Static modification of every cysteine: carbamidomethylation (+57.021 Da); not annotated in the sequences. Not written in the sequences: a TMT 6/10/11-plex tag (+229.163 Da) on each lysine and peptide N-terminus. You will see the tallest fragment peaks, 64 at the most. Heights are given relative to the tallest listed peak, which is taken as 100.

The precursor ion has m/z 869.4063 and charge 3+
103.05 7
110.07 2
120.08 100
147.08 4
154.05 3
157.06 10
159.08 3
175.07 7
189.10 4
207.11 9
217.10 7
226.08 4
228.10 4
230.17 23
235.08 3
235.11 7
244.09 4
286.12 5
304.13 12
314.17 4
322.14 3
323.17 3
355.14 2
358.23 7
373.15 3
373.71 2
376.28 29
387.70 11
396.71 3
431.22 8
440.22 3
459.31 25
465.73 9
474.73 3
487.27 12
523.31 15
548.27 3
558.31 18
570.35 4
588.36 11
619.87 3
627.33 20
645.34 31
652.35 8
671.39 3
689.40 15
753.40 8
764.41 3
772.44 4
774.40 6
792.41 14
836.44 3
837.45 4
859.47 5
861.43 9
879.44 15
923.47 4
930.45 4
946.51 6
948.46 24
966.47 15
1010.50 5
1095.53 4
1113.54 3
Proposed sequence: QEASFSSFSSSSASSM(+15.99)TEM(+15.99)K
Confidence: 99%
PTMs: oxidation on M16 and oxidation on M19; Share of listed intensity explained: 80%; Bond coverage: 12 of 19; Source protein: Titin (Ttn, A2ASS6); Location: 35049-35068; Protein's organism: Mus musculus; Precursor neutral mass: 2605.197 Da
Fragment matches: 120.08: immonium F | 645.34: b4 | 376.28: y1 | 459.31: y2-CH4SO | 948.46: b7-H2O | 230.17: whole tag | 627.33: b4-H2O | 558.31: b3 | 523.31: y2 | 879.44: b6 | 689.40: y4-CH4SO | 966.47: b7 | 792.41: b5 | 487.27: b2 | 304.13: internal SFS-H2O | 588.36: y3-CH4SO | 157.06: internal SS-H2O | 207.11: internal SF-CO | 861.43: b6-H2O | 753.40: y4 | 652.35: y3 | 217.10: internal SF-H2O | 358.23: b1 | 235.11: internal SF | 175.07: internal SS | 774.40: b5-H2O | 1010.50: y7-CH4SO | 923.47: y6-CH4SO | 1095.53: b8-H2O | 147.08: internal SS-CO | 836.44: y5-CH4SO | 235.08: internal SM(+15.99) | 764.41: a5 | 1113.54: b8 | 159.08: internal AS | 322.14: internal SFS

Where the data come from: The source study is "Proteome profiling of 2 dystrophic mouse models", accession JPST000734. The sample was taken from Mus musculus. Experimental condition: strain: C57BL/6 background; material: tibialis anterior muscle; health: mixed: healthy and Duchenne muscular dystrophy models; time: 16 weeks of age; multiplexed genotypes: wild type, mdx, mdx52 (3 mice each); fraction: IEF fraction 48. Cleaved with trypsin. Instrument and fragmentation method: Q Exactive, HCD.